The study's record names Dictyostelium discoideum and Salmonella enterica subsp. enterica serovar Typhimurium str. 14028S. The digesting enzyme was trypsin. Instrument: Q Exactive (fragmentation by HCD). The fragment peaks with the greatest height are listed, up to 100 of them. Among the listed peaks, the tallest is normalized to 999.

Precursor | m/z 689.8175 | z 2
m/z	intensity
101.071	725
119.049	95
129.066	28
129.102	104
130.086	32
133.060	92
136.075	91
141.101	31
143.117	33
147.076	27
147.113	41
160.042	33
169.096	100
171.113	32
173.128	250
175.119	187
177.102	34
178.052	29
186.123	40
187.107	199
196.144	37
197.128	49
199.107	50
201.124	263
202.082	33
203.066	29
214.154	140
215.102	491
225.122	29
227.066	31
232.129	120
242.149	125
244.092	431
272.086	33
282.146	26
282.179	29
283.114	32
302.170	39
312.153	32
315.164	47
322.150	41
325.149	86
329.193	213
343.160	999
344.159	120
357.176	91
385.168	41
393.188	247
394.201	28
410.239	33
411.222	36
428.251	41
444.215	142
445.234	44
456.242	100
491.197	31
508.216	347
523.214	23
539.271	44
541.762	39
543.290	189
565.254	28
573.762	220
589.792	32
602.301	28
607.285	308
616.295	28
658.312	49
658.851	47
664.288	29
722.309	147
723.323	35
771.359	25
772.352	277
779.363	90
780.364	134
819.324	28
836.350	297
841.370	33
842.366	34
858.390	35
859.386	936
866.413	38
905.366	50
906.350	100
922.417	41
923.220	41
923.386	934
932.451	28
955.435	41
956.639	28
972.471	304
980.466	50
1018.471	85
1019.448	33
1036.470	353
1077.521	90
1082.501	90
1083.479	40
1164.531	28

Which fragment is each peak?
175.119 -> y1 | 322.150 -> y2 | 393.188 -> y3 | 508.216 -> y4 | 607.285 -> y5 | 722.309 -> y6 | 836.350 -> y7 | 923.386 -> y8 | 1036.470 -> y9 | 1164.531 -> y10 | 215.102 -> b2 | 343.160 -> b3 | 456.242 -> b4 | 772.352 -> b7 | 329.193 -> y3-CH4SO | 444.215 -> y4-CH4SO | 491.197 -> y4-NH3 | 543.290 -> y5-CH4SO | 658.312 -> y6-CH4SO | 819.324 -> y7-NH3 | 859.386 -> y8-CH4SO | 905.366 -> y8-H2O | 906.350 -> y8-NH3 | 972.471 -> y9-CH4SO | 1018.471 -> y9-H2O | 1019.448 -> y9-NH3 | 573.762 -> y10-H2O 2+ | 325.149 -> b3-H2O | 187.107 -> a2 | 315.164 -> a3 | 428.251 -> a4 | 173.128 -> internal-LS-CO | 201.124 -> internal-LS | 202.082 -> internal-SN | 214.154 -> internal-QL-CO | 242.149 -> internal-QL | 244.092 -> internal-DQ | 357.176 -> internal-DQL | 101.071 -> immonium Q

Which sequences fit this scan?
* VDQLSNDVN[Deamidated]AM[Oxidation]R - 99%

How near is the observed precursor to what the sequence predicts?
A theoretical m/z of 689.8170 puts the error at +0.7 ppm.

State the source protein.
Major outer membrane lipoprotein Lpp 1 (lpp1, Q7CQN4, Salmonella typhimurium), residues 41 to 52; number of other genes with the same peptide: 14.

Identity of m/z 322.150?
m/z: 322.150 | Ion: y2 | Description: the last 2 residues (MR), charge 1+

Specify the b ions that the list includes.
b2, b3, b4 and b7.